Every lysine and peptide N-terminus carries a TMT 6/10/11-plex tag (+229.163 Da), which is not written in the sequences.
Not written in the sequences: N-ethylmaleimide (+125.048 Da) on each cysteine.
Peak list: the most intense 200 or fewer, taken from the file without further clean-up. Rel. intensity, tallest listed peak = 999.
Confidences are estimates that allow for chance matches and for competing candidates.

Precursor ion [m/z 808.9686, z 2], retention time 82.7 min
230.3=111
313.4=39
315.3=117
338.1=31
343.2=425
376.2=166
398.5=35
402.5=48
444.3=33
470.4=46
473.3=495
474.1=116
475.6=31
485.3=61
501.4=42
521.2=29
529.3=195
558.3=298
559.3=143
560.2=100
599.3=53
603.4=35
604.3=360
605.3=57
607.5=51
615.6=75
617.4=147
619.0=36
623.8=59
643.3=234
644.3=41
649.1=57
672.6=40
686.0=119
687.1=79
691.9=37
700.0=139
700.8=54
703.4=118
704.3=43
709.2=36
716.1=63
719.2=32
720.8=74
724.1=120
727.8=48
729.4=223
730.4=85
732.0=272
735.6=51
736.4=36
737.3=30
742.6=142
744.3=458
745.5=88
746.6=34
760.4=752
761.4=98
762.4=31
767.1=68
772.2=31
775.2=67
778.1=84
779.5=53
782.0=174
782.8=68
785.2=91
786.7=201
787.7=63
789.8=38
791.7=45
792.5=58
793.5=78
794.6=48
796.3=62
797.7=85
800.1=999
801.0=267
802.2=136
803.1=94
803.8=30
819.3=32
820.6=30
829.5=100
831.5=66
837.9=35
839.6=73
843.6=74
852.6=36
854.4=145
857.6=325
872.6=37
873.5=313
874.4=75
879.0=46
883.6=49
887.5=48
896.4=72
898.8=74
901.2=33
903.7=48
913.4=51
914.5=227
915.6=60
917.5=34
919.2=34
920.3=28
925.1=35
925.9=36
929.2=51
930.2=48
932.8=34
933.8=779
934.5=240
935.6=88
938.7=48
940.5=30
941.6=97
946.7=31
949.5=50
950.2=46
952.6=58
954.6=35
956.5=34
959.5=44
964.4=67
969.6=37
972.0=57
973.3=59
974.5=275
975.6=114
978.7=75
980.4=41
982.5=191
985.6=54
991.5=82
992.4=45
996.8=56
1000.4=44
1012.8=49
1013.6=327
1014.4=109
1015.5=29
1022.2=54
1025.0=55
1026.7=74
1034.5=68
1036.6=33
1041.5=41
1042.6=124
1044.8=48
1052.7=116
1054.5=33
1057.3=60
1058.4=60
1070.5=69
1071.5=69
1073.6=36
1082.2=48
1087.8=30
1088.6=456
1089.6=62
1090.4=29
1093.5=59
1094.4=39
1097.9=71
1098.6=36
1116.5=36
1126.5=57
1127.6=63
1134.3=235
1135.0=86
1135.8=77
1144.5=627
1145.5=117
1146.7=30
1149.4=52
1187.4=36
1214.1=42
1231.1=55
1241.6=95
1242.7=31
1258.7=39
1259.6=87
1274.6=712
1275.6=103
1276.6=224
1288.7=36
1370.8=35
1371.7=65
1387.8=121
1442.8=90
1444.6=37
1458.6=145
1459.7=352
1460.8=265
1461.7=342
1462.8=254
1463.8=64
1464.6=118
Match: LWNTLGVCK - 0.99
Modified residues: only the fixed ones
Chemical formula: C69[13C]8H123N15[15N]2O18S
Precursor error: +4.0 ppm
Explained intensity: 34%
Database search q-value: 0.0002
Taxon: Mus musculus
Observed mass: 1615.923 Da
Residues the ladder does not order: none
Ion assignments: 315.3: a1, 343.2: b1, 376.2: y1, 501.4: a2, 529.3: b2, 604.3: y2, 605.3: y2 M+1, 643.3: b3, 644.3: b3 M+1, 703.4: y3, 704.3: y3 M+1, 744.3: b4, 760.4: y4, 761.4: y4 M+1, 800.1: prec-H2O^2, 829.5: a5, 857.6: b5, 873.5: y5, 874.4: y5 M+1, 914.5: b6, 915.6: b6 M+1, 974.5: y6, 975.6: y6 M+1, 1013.6: b7, 1014.4: b7 M+1, 1070.5: y7-H2O, 1088.6: y7, 1089.6: y7 M+1, 1241.6: b8, 1242.7: b8 M+1, 1274.6: y8, 1275.6: y8 M+1

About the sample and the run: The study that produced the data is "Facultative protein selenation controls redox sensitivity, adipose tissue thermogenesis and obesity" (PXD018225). Source species: Mus musculus. The digesting enzyme was trypsin. Instrument and fragmentation method: LTQ Orbitrap Velos, CID. Low-resolution MS/MS; allow 0.5 m/z on fragment masses.